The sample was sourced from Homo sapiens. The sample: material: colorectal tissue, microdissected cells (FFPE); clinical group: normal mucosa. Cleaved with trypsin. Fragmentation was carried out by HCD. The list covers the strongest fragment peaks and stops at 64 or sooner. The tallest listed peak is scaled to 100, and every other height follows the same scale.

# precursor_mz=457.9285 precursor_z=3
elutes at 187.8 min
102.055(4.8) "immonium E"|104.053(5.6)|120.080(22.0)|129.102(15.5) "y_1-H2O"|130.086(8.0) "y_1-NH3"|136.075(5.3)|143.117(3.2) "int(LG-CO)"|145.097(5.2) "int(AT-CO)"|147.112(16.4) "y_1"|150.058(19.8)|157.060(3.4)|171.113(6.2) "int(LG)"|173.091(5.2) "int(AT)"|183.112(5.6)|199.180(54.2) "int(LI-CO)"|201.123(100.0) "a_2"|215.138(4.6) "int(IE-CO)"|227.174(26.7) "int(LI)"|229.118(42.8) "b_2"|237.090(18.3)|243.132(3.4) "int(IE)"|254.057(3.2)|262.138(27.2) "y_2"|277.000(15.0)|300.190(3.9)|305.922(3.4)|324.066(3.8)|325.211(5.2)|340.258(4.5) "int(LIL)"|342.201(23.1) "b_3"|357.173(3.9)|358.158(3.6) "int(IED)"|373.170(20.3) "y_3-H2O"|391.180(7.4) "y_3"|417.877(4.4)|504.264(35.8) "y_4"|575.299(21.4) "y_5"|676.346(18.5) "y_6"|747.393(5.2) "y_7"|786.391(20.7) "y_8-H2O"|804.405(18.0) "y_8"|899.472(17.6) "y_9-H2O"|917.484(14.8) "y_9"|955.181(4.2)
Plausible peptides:
1. DLILLGATAIEDK	0.99
Modified residues: none; Formula: C61H106N14O21; Monoisotopic mass: 1370.7657 Da; Bond coverage: 11 of 12; Protein match: Phospholipid-transporting ATPase IC (ATP8B1, O43520); Organism: Homo sapiens; Stretches of unproven order: D1-L2